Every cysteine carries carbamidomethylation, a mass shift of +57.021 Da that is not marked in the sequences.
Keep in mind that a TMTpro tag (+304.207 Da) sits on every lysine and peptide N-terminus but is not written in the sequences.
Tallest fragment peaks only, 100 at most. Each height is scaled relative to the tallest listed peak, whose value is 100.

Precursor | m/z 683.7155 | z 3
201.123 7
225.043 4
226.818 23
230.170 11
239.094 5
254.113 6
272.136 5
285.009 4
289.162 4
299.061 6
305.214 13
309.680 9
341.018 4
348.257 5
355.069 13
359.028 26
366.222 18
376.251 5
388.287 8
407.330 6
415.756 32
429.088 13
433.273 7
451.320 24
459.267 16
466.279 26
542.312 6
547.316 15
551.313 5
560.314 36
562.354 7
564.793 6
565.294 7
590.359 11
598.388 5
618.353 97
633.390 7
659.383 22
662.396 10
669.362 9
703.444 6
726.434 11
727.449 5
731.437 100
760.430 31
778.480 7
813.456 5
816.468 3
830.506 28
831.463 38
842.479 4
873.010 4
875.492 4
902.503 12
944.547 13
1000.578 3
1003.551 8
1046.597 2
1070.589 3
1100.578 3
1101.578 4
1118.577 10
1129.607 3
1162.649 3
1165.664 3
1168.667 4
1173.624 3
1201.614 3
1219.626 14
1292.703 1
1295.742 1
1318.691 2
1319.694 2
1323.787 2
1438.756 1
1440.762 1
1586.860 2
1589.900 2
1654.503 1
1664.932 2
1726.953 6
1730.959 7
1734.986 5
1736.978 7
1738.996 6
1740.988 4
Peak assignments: y2 +NR (289.162) | y4 +GI (459.267) | y5 +T (560.314) | y6 +V (659.383) | y7 +T (760.430) | y8 +A (831.463) | y9 +A (902.503) | y10 +T (1003.551) | y11 +S[Formyl] (1118.577) | y12 +T (1219.626) | y13 +V (1318.691) | b1 +Q (433.273) | b3 +GG (547.316) | b4 +A (618.353) | b5 +L (731.437) | b6 +V (830.506) | y2-17 (272.136) | y8-18 (813.456) | y11-18 (1100.578) | y12-18 (1201.614) | b9-18 (1129.607) | a4 (590.359) | a5 (703.444) | int(VT) (201.123) | cleaved tag (305.214) | y11-18 M+1 (1101.578) | y13 M+1 (1319.694)
Interpretation: QGGALVTS[Formyl]TAATVTGINR, 80% / QGGALVTST[Formyl]AATVTGINR, 10%
Precursor neutral mass: 2048.125 Da

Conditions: Digestion was done with trypsin. What were the spectra measured on? Orbitrap Fusion Lumos.